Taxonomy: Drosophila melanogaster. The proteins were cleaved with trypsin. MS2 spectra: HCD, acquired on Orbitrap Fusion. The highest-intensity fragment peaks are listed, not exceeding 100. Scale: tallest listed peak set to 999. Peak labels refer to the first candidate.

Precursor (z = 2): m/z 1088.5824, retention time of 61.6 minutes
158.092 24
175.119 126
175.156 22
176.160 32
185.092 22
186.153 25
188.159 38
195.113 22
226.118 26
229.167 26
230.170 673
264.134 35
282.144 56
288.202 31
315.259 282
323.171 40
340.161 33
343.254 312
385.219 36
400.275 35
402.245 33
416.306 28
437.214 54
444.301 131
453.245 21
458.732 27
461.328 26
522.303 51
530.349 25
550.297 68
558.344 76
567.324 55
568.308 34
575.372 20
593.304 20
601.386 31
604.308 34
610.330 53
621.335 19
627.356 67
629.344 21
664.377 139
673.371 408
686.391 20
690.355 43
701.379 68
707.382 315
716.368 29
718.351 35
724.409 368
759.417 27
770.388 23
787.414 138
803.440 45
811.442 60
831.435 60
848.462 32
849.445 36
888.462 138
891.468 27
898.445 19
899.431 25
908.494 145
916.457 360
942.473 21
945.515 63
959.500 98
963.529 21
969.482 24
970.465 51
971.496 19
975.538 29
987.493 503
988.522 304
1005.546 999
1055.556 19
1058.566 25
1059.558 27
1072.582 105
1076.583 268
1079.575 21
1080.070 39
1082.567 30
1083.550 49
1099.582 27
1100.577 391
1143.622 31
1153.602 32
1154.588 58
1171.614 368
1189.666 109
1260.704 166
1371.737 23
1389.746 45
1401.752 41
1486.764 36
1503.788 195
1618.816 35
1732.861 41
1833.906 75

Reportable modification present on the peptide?
Yes, report a TMT 6/10/11-plex tag on the N-terminus.

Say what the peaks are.
- 1005.546: y9+
- 230.170: whole tag
- 987.493: b7+
- 673.371: b4+
- 1100.577: b8+
- 724.409: y6+
- 1171.614: b9+
- 916.457: b6+
- 707.382: y6-NH3+
- 343.254: b1+
- 988.522: y9-NH3+
- 315.259: a1+
- 1076.583: y10+
- 1503.788: y14+
- 1260.704: y12+
- 908.494: y8+
- 787.414: b5+
- 888.462: a6+
- 444.301: b2+
- 175.119: y1+
- 1189.666: y11+
- 1072.582: a8+
- 959.500: a7+
- 558.344: b3+
- 1833.906: y17+
- 550.297: int PPQNL
- 627.356: y5+
- 811.442: y7+
- 1154.588: b9-NH3+
- 282.144: int PPS
- 437.214: int PPQN
- 610.330: y5-NH3+
- 970.465: b7-NH3+
- 1083.550: b8-NH3+
- 1389.746: y13+
- 1732.861: y16+
- 323.171: int PPQ
- 1080.070: p-NH3++
- 1486.764: y14-NH3+
- 385.219: y3-NH3+
- 264.134: int PPS-H2O
- 1618.816: y15+
- 604.308: int PPSPPQ
- 402.245: y3+
- 340.161: int PQN
- 1153.602: b9-H2O+
- 288.202: y2+
- 1143.622: a9+
- 1082.567: b8-H2O+
- 416.306: a2+
- 891.468: y8-NH3+
- 759.417: a5+
- 1059.558: y10-NH3+
- 226.118: int PQ
- 530.349: a3+
- 1058.566: y10-H2O+
- 899.431: b6-NH3+
- 969.482: b7-H2O+
- 158.092: y1-NH3+
- 770.388: b5-NH3+
- 1371.737: y13-H2O+
- 195.113: int PP
- 185.092: int PS
- 453.245: int PQNL
- 1079.575: p-H2O++
- 898.445: b6-H2O+

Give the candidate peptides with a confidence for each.
[TMT6plex]-ITNDNEALAPPSPPQNLR
Match confidence: 99%

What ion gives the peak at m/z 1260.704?
m/z 1260.704 corresponds to y12+, i.e. the last 12 residues (ALAPPSPPQNLR), charge 1+.